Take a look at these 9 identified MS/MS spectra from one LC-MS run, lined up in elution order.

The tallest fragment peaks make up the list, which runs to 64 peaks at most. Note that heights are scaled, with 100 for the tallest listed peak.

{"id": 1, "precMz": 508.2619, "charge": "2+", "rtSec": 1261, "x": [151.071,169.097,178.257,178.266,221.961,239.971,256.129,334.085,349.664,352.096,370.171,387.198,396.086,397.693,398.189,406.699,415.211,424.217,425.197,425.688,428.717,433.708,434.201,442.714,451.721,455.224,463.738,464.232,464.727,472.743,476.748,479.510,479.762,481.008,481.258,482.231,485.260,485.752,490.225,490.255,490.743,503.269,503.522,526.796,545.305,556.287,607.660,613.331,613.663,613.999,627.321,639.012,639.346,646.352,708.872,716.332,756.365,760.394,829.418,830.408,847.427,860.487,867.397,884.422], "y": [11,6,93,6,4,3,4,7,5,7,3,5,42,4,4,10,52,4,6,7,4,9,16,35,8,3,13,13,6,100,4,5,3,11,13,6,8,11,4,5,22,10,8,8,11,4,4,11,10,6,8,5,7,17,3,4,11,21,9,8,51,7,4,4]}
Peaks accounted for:
- y4, 545.31
- y5 +T, 646.35
- y6 +N, 760.39
- y7 +S, 847.43
- y7^2, 424.22
- b2 +PA, 169.10
- b3 +S, 256.13
- b4 +N, 370.17
- b7 +TER, 756.37
- y7-H2O, 829.42
- y7-NH3, 830.41
- y7-H2O^2, 415.21
- TER internal, 387.20
Interpretation: PASNTERLQ (95%)
Species: Homo sapiens

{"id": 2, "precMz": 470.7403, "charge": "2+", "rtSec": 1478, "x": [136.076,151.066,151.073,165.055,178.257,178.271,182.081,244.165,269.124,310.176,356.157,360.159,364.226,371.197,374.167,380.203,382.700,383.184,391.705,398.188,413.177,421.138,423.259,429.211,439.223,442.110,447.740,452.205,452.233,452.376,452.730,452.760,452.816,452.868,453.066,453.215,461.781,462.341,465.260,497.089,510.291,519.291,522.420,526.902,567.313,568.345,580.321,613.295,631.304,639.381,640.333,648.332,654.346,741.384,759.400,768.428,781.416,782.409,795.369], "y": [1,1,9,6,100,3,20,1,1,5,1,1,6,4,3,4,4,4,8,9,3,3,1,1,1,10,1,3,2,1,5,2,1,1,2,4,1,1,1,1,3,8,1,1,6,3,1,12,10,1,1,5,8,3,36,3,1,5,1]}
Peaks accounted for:
- y1 +Y, 182.08
- y2 +K, 310.18
- y3 +L, 423.26
- y4 +S, 510.29
- y5 +G, 567.31
- y6 +S, 654.35
- y7 +Q, 782.41
- y7^2, 391.71
- b4, 374.17
- b7 +GSL, 631.30
- b8 +K, 759.40
- b8^2, 380.20
- y7-H2O^2, 382.70
- b3-H2O, 269.12
- b4-H2O, 356.16
- b5-H2O, 413.18
- b7-H2O, 613.30
- b8-H2O, 741.38
- b8-H2O^2, 371.20
- Y immonium, 136.08
Interpretation: GTQSGSLKY (99%)
Species: Homo sapiens
Likely also present: GSM(ox)EPGFAK (2+), giving b4 421.14, y5 519.29, y6 648.33, y7 795.37

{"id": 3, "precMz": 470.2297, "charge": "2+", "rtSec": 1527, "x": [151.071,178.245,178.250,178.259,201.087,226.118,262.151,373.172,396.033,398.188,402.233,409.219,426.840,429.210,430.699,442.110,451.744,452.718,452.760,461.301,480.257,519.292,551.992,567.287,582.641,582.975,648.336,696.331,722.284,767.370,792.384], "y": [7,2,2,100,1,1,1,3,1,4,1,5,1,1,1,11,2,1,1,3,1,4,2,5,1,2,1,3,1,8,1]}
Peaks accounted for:
- y2 +SR, 262.15
- y3 +F, 409.22
- y4 +A, 480.26
- y5 +S, 567.29
- y6 +E, 696.33
- y7 +A, 767.37
- b4, 373.17
- b3-H2O, 226.12
Interpretation: TAAESAFSR (90%)
Species: Homo sapiens

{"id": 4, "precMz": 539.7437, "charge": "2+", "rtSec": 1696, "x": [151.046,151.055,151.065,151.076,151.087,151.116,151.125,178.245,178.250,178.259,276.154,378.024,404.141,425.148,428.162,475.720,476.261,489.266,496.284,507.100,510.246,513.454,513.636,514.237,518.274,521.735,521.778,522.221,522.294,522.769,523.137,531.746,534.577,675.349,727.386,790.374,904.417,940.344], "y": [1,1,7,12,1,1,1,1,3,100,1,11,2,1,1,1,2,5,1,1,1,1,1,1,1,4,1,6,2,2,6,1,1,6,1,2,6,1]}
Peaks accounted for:
- y2 +EK, 276.15
- y4 +NV, 489.27
- y5 +W, 675.35
- y6 +D, 790.37
- y7 +N, 904.42
- b4, 404.14
Interpretation: SSNDWNVEK (90%)
Species: Homo sapiens

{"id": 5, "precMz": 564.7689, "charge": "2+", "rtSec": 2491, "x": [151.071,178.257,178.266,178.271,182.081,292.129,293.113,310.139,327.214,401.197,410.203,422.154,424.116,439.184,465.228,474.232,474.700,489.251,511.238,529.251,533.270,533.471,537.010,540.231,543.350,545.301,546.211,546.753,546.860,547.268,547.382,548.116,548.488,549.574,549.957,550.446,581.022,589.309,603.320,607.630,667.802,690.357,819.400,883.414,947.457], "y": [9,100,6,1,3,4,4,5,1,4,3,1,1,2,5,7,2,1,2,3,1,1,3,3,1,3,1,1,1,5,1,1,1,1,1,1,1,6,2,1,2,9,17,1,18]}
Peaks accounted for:
- y1 +Y, 182.08
- y2 +Q, 310.14
- y3 +E, 439.18
- y4 +T, 540.23
- b3 +RVA, 327.21
- b5 +DF, 589.31
- b6 +T, 690.36
- b7 +E, 819.40
- b7^2, 410.20
- b8 +Q, 947.46
- b8^2, 474.23
- y2-H2O, 292.13
- y2-NH3, 293.11
- y3-NH3, 422.15
- b7-H2O^2, 401.20
- b8-H2O^2, 465.23
Interpretation: RVADFTEQY (99%)
Species: Homo sapiens

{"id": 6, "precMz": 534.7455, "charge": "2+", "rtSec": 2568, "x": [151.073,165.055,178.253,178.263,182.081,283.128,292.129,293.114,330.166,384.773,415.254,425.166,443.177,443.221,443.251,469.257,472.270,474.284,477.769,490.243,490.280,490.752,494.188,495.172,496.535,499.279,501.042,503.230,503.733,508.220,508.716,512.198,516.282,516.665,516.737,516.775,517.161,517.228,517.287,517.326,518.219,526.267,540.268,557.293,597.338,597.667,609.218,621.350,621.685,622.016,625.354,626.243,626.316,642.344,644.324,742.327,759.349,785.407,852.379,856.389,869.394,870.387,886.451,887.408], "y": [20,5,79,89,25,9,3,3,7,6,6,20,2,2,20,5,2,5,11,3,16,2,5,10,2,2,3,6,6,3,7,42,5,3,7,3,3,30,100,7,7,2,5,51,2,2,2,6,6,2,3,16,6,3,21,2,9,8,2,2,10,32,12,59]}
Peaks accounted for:
- y1 +Y, 182.08
- y3 +DQ, 425.17
- y4 +S, 512.20
- y5 +N, 626.24
- b3 +ITD, 330.17
- b4 +L, 443.25
- b5 +N, 557.29
- b6 +S, 644.32
- b7 +D, 759.35
- b8 +Q, 887.41
- y2-H2O, 292.13
- y2-NH3, 293.11
- y4-H2O, 494.19
- y4-NH3, 495.17
- y5-NH3, 609.22
- b5-NH3, 540.27
- b6-H2O, 626.32
- b7-NH3, 742.33
- b8-H2O, 869.39
- b8-NH3, 870.39
- a4, 415.25
Interpretation: ITDLNSDQY (99%)
Species: Homo sapiens

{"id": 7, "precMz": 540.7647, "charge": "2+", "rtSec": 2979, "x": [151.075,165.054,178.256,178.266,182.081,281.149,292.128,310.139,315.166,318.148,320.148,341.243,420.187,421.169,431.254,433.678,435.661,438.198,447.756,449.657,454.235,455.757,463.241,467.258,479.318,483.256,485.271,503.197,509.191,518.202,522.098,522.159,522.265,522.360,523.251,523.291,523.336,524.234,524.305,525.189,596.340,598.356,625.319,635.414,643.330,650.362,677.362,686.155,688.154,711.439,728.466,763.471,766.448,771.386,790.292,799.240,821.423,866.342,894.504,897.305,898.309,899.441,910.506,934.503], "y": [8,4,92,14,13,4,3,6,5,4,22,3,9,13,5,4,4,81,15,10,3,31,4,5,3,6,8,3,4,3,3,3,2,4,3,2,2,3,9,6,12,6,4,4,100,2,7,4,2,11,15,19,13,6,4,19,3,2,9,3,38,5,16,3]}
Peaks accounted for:
- y1 +Y, 182.08
- y2 +Q, 310.14
- y3 +Q, 438.20
- b6, 643.33
- b7 +Q, 771.39
- b8 +Q, 899.44
- y2-H2O, 292.13
- y3-H2O, 420.19
- y3-NH3, 421.17
- b6-H2O, 625.32
Interpretation: VSDELVQQY (99%)
Species: Homo sapiens
Likely also present: AVM(ox)GAYVLLK (2+), giving b3 318.15, y5 635.41, y7 763.47, b8 821.42, y8 910.51, b9 934.50

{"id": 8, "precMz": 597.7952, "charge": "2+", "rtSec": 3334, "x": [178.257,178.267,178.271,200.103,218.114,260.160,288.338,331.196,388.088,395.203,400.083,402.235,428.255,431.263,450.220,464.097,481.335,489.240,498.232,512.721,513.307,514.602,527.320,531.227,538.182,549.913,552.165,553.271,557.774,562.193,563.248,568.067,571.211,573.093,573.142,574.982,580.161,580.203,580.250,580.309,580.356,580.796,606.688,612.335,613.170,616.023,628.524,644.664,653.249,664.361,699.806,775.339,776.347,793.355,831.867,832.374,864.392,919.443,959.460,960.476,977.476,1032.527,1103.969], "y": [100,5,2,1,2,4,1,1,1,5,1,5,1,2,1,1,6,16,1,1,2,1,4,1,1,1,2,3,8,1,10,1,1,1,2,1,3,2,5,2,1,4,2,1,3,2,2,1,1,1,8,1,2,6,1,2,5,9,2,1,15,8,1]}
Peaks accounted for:
- y2 +QA, 218.11
- y3 +I, 331.20
- y4 +A, 402.24
- y6 +YV, 664.36
- b5, 531.23
- b7 +YV, 793.36
- b8 +A, 864.39
- b9 +I, 977.48
- y2-H2O, 200.10
- b7-H2O, 775.34
- b9-H2O, 959.46
Interpretation: NTPAM(ox)YVAIQA (90%)

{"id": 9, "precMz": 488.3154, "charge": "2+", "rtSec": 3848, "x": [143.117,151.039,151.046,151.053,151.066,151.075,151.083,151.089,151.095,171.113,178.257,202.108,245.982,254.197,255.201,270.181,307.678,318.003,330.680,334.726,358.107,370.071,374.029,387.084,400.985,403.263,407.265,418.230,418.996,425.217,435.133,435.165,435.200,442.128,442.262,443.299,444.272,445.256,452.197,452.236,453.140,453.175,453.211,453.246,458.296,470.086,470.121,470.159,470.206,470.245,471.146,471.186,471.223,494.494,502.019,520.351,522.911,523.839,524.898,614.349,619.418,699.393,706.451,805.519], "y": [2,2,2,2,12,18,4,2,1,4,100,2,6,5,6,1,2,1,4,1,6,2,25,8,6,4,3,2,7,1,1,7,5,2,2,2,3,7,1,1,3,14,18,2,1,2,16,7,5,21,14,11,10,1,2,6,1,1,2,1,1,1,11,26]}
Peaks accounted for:
- y3 +FLK, 407.27
- y4 +I, 520.35
- y5 +V, 619.42
- y6 +S, 706.45
- y7 +V, 805.52
- y7^2, 403.26
- b2 +AV, 171.11
- b3 +V, 270.18
- a2, 143.12
Interpretation: AVVSVIFLK (90%)
Species: Homo sapiens

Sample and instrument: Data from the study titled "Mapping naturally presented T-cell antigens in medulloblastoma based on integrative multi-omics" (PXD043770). The analysed material came from Homo sapiens. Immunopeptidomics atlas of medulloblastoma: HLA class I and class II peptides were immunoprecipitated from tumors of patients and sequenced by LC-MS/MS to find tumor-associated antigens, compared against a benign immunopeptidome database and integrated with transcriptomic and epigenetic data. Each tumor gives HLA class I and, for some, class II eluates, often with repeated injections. The sample: material: brain tumor tissue; clinical group: medulloblastoma; extract: HLA class I immunoprecipitation (W6/32). The peptides went into the measurement without being digested by a protease. Acquisition details: instrument Orbitrap Fusion Lumos, fragmentation CID.